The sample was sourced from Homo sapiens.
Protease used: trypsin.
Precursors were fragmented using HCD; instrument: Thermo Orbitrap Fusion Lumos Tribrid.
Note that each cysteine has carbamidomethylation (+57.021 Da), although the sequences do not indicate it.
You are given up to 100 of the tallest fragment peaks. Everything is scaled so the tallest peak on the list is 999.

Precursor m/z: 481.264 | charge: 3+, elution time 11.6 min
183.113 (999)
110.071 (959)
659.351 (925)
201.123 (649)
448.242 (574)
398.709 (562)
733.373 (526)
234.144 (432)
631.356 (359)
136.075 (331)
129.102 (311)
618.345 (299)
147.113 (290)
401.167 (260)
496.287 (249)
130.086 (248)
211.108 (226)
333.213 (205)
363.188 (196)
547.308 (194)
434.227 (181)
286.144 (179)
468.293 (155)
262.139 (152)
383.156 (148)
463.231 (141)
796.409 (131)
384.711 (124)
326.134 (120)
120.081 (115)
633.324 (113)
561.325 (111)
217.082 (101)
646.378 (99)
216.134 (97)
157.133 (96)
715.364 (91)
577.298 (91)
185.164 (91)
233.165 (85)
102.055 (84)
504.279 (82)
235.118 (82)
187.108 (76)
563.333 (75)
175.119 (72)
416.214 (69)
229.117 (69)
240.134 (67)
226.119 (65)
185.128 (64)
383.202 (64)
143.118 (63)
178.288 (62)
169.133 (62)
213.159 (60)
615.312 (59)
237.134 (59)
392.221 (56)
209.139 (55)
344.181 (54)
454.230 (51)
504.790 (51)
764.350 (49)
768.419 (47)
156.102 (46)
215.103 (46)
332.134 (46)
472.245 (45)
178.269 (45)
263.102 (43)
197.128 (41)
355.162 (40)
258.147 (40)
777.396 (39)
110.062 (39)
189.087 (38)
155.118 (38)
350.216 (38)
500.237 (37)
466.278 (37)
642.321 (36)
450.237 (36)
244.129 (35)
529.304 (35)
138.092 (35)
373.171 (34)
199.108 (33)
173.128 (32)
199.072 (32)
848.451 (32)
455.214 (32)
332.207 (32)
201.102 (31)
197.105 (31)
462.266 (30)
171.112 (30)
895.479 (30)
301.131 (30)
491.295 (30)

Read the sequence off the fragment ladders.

The precursor at m/z 481.264 with charge 3+ has a neutral mass of 1440.770 Da.

y series, C-terminal end first, starting from the mass of water plus a proton (19.018):
y1 147.113: +128.095 = K
y2 262.139: +115.026 = D
y3 363.188: +101.049 = T
y4 434.227: +71.039 = A
y5 547.308: +113.081 = L/I
y6 646.378: +99.070 = V
From the final y ion to the full peptide (MH+): 795.40 = a stretch that the mass alone does not identify

b ladder from the N-terminus, baseline proton = 1.007:
b? 383.202: +382.195 = a stretch that the mass alone does not identify
b? 496.287: +113.085 = L/I
b? 659.351: +163.064 = Y
b? 796.409: +137.058 = H
b? 895.479: +99.070 = V

Putting the steps together: {382.195}LYHVLATDK. This is not a full sequence. Read L as L or I.

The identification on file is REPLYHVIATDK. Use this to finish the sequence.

REP accounts for the 382.195 gap (calc. 382.196).
Calculated mass 1440.773 Da; observed 1440.770 Da.

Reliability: near certain, 99%
Ions assigned: H immonium at 110.071 | b5 at 659.351 | b7(2+) at 448.242 | b6(2+) at 398.709 | a5 at 631.356 | Y immonium at 136.075 | y1-H2O at 129.102 | y1 at 147.113 | b4 at 496.287 | y1-NH3 at 130.086 | y3 at 363.188 | y5 at 547.308 | y4 at 434.227 | a4 at 468.293 | y2 at 262.139 | b6 at 796.409 | y6 at 646.378 | E immonium at 102.055 | y4-H2O at 416.214 | b4-NH3(2+) at 240.134 | b3 at 383.202 | y7(2+) at 392.221 | b8(2+) at 504.790 | a6 at 768.419 | internal HVI at 350.216 | b5-NH3 at 642.321 | y2-H2O at 244.129 | b7 at 895.479
Looks chimeric with: EVDGLDVSK [z=2] - b2 at 229.117 | y2 at 234.144 | y3 at 333.213 | b4 at 401.167 | y5 at 561.325 | y6 at 618.345 | y7 at 733.373